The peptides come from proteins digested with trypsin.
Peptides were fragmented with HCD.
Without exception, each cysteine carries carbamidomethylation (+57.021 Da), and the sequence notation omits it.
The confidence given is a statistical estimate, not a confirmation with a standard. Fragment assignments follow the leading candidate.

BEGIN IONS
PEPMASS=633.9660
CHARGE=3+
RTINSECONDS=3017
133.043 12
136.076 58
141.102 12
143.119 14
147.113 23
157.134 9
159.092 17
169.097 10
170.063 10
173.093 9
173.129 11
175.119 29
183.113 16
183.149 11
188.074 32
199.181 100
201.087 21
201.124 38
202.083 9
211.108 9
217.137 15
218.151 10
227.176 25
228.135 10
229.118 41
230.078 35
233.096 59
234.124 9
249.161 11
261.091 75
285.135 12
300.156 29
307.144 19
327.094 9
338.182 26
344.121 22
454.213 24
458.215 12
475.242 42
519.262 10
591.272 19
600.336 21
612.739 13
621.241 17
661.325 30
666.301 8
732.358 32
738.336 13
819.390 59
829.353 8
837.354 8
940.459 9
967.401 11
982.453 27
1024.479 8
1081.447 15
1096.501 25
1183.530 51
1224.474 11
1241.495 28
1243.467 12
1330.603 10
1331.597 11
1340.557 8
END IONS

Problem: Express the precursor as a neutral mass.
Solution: Subtract 1.00728 from the m/z and multiply the result by 3: 1898.876 Da.

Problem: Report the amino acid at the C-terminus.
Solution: Residue: arginine (R).

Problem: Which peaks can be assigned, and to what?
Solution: 175.12 (y1 +R), 338.18 (y2 +Y), 475.24 (y3 +H), 661.33 (y4 +W), 732.36 (y5 +A), 819.39 (y6 +S), 982.45 (y7 +Y), 1096.50 (y8 +N), 1183.53 (y9 +S), 1330.60 (y10 +F), 837.35 (y13^2 +NDN), 227.18 (b2 +LI), 458.22 (y3-17), 199.18 (a2), 344.12 (NDN internal), 136.08 (immonium Y), 159.09 (immonium W), 1331.60 (y10 13C)

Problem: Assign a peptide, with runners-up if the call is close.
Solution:
1. LINDNFSNYSAWHYR | 0.99
Probable second peptide in the scan: MEVEAVCNNDFHFCK (3+), giving 147.11 (y1), 261.09 (b2), 307.14 (y2), 454.21 (y3), 591.27 (y4), 738.34 (y5), 1081.45 (y8), 1340.56 (y10)